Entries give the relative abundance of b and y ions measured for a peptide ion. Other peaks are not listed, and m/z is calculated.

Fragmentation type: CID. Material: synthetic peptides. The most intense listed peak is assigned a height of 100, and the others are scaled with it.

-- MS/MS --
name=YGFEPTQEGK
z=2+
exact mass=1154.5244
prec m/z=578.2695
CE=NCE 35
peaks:
- 204.134=3% (y2)
- 221.092=8% (b2)
- 333.177=3% (y3)
- 368.160=16% (b3)
- 394.693=1% (y7(2+))
- 461.235=2% (y4)
- 468.227=15% (y8(2+))
- 496.738=1% (y9(2+))
- 497.203=43% (b4)
- 562.283=3% (y5)
- 594.256=1% (b5)
- 659.336=100% (y6)
- 695.304=1% (b6)
- 788.378=37% (y7)
- 823.362=3% (b7)
- 935.447=15% (y8)
- 952.405=6% (b8)
- 992.468=11% (y9)
- 1009.426=1% (b9)

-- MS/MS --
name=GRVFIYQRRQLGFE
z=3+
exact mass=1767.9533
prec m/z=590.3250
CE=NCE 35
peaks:
- 214.130=4% (b2)
- 287.179=1% (b5(2+))
- 295.129=7% (y2)
- 313.198=1% (b3)
- 352.150=2% (y3)
- 368.711=1% (b6(2+))
- 375.201=1% (y6(2+))
- 453.251=3% (y7(2+))
- 460.267=11% (b4)
- 465.234=3% (y4)
- 510.791=9% (b8(2+))
- 517.281=19% (y8(2+))
- 573.351=20% (b5)
- 593.293=1% (y5)
- 598.812=5% (y9(2+))
- 652.870=3% (b10(2+))
- 655.354=19% (y10(2+))
- 709.412=3% (b11(2+))
- 736.414=6% (b6)
- 737.923=9% (b12(2+))
- 749.394=8% (y6)
- 778.423=100% (y12(2+))
- 811.457=14% (b13(2+))
- 856.473=1% (y13(2+))
- 864.473=3% (b7)
- 905.495=2% (y7)
- 1020.574=1% (b8)
- 1033.554=4% (y8)
- 1304.733=1% (b10)

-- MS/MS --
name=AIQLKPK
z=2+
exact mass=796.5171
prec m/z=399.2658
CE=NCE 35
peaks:
- 147.113=3% (y1)
- 185.128=36% (b2)
- 243.176=2% (y4(2+))
- 244.166=32% (y2)
- 307.205=45% (y5(2+))
- 313.187=32% (b3)
- 326.213=3% (b6(2+))
- 363.747=29% (y6(2+))
- 372.261=21% (y3)
- 426.271=13% (b4)
- 485.345=53% (y4)
- 554.366=7% (b5)
- 613.403=100% (y5)
- 651.419=2% (b6)
- 726.487=1% (y6)

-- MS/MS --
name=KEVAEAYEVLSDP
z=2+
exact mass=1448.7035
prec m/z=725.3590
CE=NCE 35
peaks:
- 231.098=6% (y2)
- 258.145=1% (b2)
- 318.130=4% (y3)
- 357.213=2% (b3)
- 396.200=1% (b7(2+))
- 428.250=4% (b4)
- 431.214=10% (y4)
- 460.722=1% (b8(2+))
- 510.256=8% (b9(2+))
- 530.282=6% (y5)
- 557.293=14% (b5)
- 566.798=24% (b10(2+))
- 610.314=9% (b11(2+))
- 628.330=10% (b6)
- 659.325=24% (y6)
- 667.827=100% (b12(2+))
- 791.393=16% (b7)
- 822.388=5% (y7)
- 893.425=4% (y8)
- 920.436=13% (b8)
- 1019.504=34% (b9)
- 1022.468=2% (y9)
- 1093.505=2% (y10)
- 1132.589=21% (b10)
- 1192.573=1% (y11)
- 1219.620=18% (b11)
- 1321.616=1% (y12)
- 1334.647=38% (b12)

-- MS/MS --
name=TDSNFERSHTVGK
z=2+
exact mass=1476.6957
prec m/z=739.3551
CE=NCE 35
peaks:
- 217.082=1% (b2)
- 303.203=6% (y3)
- 304.114=2% (b3)
- 314.674=1% (y6(2+))
- 392.725=1% (y7(2+))
- 404.250=7% (y4)
- 418.157=1% (b4)
- 457.246=1% (y8(2+))
- 530.780=1% (y9(2+))
- 537.734=3% (b9(2+))
- 541.309=3% (y5)
- 565.225=4% (b5)
- 587.802=1% (y10(2+))
- 588.257=16% (b10(2+))
- 631.318=100% (y11(2+))
- 637.792=15% (b11(2+))
- 666.302=23% (b12(2+))
- 688.831=2% (y12(2+))
- 694.268=7% (b6)
- 784.442=10% (y7)
- 850.369=4% (b7)
- 913.485=5% (y8)
- 937.401=5% (b8)
- 1060.553=3% (y9)
- 1074.460=12% (b9)
- 1174.596=2% (y10)
- 1175.508=5% (b10)
- 1261.628=1% (y11)
- 1274.576=11% (b11)
- 1331.597=2% (b12)

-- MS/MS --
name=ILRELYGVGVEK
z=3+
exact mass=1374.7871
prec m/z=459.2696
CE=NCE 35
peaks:
- 147.113=5% (y1)
- 188.116=1% (y3(2+))
- 192.142=1% (b3(2+))
- 216.626=2% (y4(2+))
- 227.175=6% (b2)
- 256.663=1% (b4(2+))
- 266.160=6% (y5(2+))
- 276.155=4% (y2)
- 294.671=11% (y6(2+))
- 313.205=12% (b5(2+))
- 375.224=8% (y3)
- 376.203=35% (y7(2+))
- 383.277=10% (b3)
- 394.737=32% (b6(2+))
- 423.248=12% (b7(2+))
- 432.245=97% (y4)
- 472.782=15% (b8(2+))
- 497.266=1% (y9(2+))
- 501.293=10% (b9(2+))
- 512.319=14% (b4)
- 531.314=20% (y5)
- 550.827=5% (b10(2+))
- 575.317=54% (y10(2+))
- 588.335=100% (y6)
- 615.348=28% (b11(2+))
- 625.403=41% (b5)
- 631.859=37% (y11(2+))
- 751.398=20% (y7)
- 788.466=14% (b6)
- 845.488=11% (b7)
- 864.483=1% (y8)
- 944.556=1% (b8)
- 993.525=1% (y9)
- 1001.578=1% (b9)
- 1100.646=1% (b10)

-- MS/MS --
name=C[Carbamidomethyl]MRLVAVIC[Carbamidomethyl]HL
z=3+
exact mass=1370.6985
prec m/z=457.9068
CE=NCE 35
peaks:
- 132.102=1% (y1)
- 215.099=1% (y3(2+))
- 224.593=2% (b3(2+))
- 269.161=9% (y2)
- 271.641=34% (y4(2+))
- 281.135=6% (b4(2+))
- 292.078=1% (b2)
- 321.176=32% (y5(2+))
- 330.670=48% (b5(2+))
- 356.694=26% (y6(2+))
- 366.188=77% (b6(2+))
- 406.228=5% (y7(2+))
- 415.722=53% (b7(2+))
- 429.191=57% (y3)
- 448.180=31% (b3)
- 462.770=1% (y8(2+))
- 472.264=10% (b8(2+))
- 540.821=7% (y9(2+))
- 542.276=100% (y4)
- 552.280=2% (b9(2+))
- 561.264=13% (b4)
- 606.341=3% (y10(2+))
- 620.809=6% (b10(2+))
- 641.344=41% (y5)
- 660.332=27% (b5)
- 712.381=45% (y6)
- 731.369=54% (b6)
- 811.449=1% (y7)
- 830.438=21% (b7)
- 943.522=1% (b8)
- 1103.552=1% (b9)

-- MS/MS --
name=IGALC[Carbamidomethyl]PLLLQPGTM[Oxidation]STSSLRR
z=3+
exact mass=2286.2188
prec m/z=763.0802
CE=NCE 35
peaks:
- 242.150=3% (b3)
- 266.172=1% (y4(2+))
- 331.220=2% (y2)
- 355.234=3% (b4)
- 360.212=1% (y6(2+))
- 444.304=1% (y3)
- 477.245=1% (y8(2+))
- 515.265=7% (b5)
- 527.769=1% (y9(2+))
- 531.336=2% (y4)
- 556.280=1% (y10(2+))
- 604.806=5% (y11(2+))
- 612.317=1% (b6)
- 618.368=1% (y5)
- 668.836=3% (y12(2+))
- 719.416=2% (y6)
- 725.378=12% (y13(2+))
- 725.401=12% (b7)
- 781.920=3% (y14(2+))
- 838.462=4% (y15(2+))
- 838.486=4% (b8)
- 886.988=100% (y16(2+))
- 951.570=4% (b9)
- 953.483=2% (y8)
- 1023.545=11% (y18(2+))
- 1054.531=1% (y9)
- 1057.061=1% (b20(2+))
- 1059.064=3% (y19(2+))
- 1079.628=2% (b10)
- 1087.575=8% (y20(2+))
- 1111.552=1% (y10)
- 1176.681=1% (b11)
- 1208.605=1% (y11)
- 1233.702=1% (b12)
- 1334.750=1% (b13)
- 1336.664=1% (y12)
- 1449.748=1% (y13)

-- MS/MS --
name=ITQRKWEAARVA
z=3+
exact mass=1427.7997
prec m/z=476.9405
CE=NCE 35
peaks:
- 173.116=1% (y3(2+))
- 189.123=1% (y2)
- 215.139=4% (b2)
- 244.153=1% (y5(2+))
- 250.153=1% (b4(2+))
- 308.674=1% (y6(2+))
- 314.200=2% (b5(2+))
- 343.198=1% (b3)
- 345.224=1% (y3)
- 401.714=6% (y7(2+))
- 407.240=25% (b6(2+))
- 416.262=10% (y4)
- 465.761=5% (y8(2+))
- 487.299=34% (y5)
- 499.299=2% (b4)
- 507.280=3% (b8(2+))
- 542.799=1% (b9(2+))
- 543.812=5% (y9(2+))
- 607.841=76% (y10(2+))
- 616.341=24% (y6)
- 620.849=1% (b10(2+))
- 627.394=17% (b5)
- 658.365=100% (y11(2+))
- 670.383=2% (b11(2+))
- 802.421=6% (y7)
- 813.473=1% (b6)
- 930.516=1% (y8)
- 942.516=1% (b7)
- 1013.553=1% (b8)
- 1084.590=1% (b9)
- 1086.617=1% (y9)

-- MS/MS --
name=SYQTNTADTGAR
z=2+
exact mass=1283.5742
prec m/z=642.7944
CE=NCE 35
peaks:
- 246.156=4% (y2)
- 251.103=10% (b2)
- 303.178=15% (y3)
- 379.161=13% (b3)
- 403.194=1% (y8(2+))
- 404.225=27% (y4)
- 453.717=1% (y9(2+))
- 480.209=20% (b4)
- 517.747=100% (y10(2+))
- 519.252=40% (y5)
- 590.289=46% (y6)
- 594.252=16% (b5)
- 599.278=3% (y11(2+))
- 691.337=46% (y7)
- 695.299=20% (b6)
- 766.337=10% (b7)
- 805.380=40% (y8)
- 881.364=13% (b8)
- 906.428=80% (y9)
- 982.411=8% (b9)
- 1034.486=20% (y10)
- 1039.433=4% (b10)
- 1110.470=6% (b11)

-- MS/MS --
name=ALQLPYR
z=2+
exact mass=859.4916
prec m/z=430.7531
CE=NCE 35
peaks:
- 175.119=12% (y1)
- 185.128=32% (b2)
- 313.187=1% (b3)
- 338.182=1% (y2)
- 338.692=10% (y5(2+))
- 395.235=2% (y6(2+))
- 426.271=1% (b4)
- 435.235=1% (y3)
- 523.324=1% (b5)
- 548.319=1% (y4)
- 676.378=100% (y5)
- 686.387=5% (b6)
- 789.462=1% (y6)